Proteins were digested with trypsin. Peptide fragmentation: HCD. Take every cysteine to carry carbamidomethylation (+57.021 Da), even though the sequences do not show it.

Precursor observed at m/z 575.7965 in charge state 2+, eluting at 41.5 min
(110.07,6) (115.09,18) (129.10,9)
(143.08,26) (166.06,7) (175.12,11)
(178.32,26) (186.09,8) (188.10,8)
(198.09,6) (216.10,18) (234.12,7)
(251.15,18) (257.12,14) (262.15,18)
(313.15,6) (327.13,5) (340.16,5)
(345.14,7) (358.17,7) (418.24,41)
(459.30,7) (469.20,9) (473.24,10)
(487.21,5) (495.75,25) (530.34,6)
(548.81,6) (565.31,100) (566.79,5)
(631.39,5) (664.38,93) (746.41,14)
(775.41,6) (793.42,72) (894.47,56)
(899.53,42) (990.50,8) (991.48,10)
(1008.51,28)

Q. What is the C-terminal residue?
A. Arginine, R.

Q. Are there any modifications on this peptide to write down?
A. No.

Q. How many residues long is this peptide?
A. Residues: 11.

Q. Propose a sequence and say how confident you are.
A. AANTEVFGVSR
Estimated probability: 99%

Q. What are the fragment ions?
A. 115.09 -> a2 | 143.08 -> b2 | 175.12 -> y1 | 186.09 -> int(AN) | 188.10 -> int(NT-CO) | 198.09 -> int(NT-H2O) | 216.10 -> int(NT) | 257.12 -> b3 | 262.15 -> y2 | 327.13 -> int(NTE-H2O) | 340.16 -> b4-H2O | 345.14 -> int(NTE) | 358.17 -> b4 | 418.24 -> y4 | 469.20 -> b5-H2O | 487.21 -> b5 | 495.75 -> y9-H2O++ | 565.31 -> y5 | 566.79 -> parent-H2O++ | 664.38 -> y6 | 775.41 -> y7-H2O | 793.42 -> y7 | 894.47 -> y8 | 990.50 -> y9-H2O | 991.48 -> y9-NH3 | 1008.51 -> y9

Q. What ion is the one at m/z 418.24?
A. m/z 418.24: y4, the last 4 residues (GVSR), charge 1+.

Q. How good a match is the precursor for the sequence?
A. Compared with the calculated m/z (575.7962), the error amounts to +0.5 ppm.